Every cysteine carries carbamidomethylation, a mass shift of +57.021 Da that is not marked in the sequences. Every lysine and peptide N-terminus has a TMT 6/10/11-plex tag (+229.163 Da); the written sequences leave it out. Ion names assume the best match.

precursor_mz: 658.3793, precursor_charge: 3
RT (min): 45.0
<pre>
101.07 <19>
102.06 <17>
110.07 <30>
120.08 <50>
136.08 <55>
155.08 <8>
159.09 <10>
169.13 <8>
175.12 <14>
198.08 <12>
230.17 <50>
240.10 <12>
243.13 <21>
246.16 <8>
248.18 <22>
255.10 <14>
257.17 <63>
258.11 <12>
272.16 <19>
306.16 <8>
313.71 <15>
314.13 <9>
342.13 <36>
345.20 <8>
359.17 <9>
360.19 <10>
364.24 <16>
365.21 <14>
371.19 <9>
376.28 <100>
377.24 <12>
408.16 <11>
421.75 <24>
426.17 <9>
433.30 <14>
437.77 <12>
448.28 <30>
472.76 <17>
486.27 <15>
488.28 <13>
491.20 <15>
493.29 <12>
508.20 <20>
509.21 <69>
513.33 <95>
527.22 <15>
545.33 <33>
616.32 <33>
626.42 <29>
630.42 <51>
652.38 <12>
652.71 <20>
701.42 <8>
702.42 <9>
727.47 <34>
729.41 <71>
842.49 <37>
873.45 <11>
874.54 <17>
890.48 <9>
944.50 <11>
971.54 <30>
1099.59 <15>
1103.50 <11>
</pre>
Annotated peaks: 376.28 is y1; 513.33 is y2; 257.17 is y2++; 626.42 is y3; 313.71 is y3++; 727.47 is y4; 364.24 is y4++; 874.54 is y5; 437.77 is y5++; 616.32 is b5; 729.41 is b6; 842.49 is b7; 971.54 is b8; 1099.59 is b9; 493.29 is y6-NH3++; 701.42 is a6; 652.38 is parent-H2O+++; 652.71 is parent-NH3+++; 240.10 is int EQ-H2O; 243.13 is int LE; 258.11 is int EQ; 371.19 is int LEQ; 101.07 is immonium Q; 102.06 is immonium E; 110.07 is immonium H; 120.08 is immonium F; 230.17 is whole tag
Hits:
  NSAGGILEQFTLHK | 99%
Modified residues: only the fixed ones | Molecular formula: C83[13C]8H147N21[15N]2O25 | Calculated mass: 1972.1148 Da | Matched intensity: 56% | Bonds covered: 9 of 13 | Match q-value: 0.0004 | From protein: Membrane protein insertase YidC (yidC, A0A6P1ZLU5) | Species: Oceanidesulfovibrio marinus | Neutral mass: 1972.116 Da | Termini: one end was not made by the enzyme | Residues the ladder does not order: N1-G5

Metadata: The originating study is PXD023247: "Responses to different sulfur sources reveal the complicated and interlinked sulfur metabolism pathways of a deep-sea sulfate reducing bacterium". The analysed material came from Oceanidesulfovibrio marinus. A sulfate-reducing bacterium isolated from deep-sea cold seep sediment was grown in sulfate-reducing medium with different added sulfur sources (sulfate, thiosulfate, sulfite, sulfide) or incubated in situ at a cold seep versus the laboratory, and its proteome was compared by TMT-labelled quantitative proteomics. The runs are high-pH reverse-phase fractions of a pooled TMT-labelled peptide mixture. Sample conditions: run type: fraction series; strain: CS1; material: cells. Enzyme used for proteolysis: trypsin. The spectra come from Q Exactive Plus, and fragmentation was by HCD.